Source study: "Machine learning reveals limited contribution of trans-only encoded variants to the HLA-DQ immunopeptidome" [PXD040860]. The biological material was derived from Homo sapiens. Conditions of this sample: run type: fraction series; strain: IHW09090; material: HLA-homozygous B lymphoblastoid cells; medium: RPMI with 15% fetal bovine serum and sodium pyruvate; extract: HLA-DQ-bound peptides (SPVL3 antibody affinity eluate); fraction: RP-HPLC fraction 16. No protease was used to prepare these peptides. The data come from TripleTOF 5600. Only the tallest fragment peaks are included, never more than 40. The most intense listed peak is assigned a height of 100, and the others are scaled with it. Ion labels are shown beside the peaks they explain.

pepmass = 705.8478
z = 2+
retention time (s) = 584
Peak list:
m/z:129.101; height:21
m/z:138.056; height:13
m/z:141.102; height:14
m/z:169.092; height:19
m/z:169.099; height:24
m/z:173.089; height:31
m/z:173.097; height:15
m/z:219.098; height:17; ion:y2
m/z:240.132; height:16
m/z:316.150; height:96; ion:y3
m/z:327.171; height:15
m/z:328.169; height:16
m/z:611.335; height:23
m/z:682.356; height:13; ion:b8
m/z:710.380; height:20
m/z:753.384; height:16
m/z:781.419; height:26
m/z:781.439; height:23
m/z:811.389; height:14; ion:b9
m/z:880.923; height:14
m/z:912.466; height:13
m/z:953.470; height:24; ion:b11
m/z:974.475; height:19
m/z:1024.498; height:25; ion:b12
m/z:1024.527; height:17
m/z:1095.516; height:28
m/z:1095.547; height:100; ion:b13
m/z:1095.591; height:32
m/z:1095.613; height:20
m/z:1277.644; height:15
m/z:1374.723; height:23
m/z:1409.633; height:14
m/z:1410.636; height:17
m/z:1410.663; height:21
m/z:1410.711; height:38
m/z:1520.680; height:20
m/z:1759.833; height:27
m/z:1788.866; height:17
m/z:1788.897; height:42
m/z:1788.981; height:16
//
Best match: GGEAPKAAEAAAAPAE, probability 90%
Modified residues: none
Molecular formula: C59H95N17O23
Theoretical neutral mass: 1409.6787 Da
Explained intensity: 30%
Bonds covered: 6 of 15
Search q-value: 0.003
Protein's organism: Homo sapiens
Neutral mass: 1409.681 Da
Order taken from the database: G1-A8, A15-E16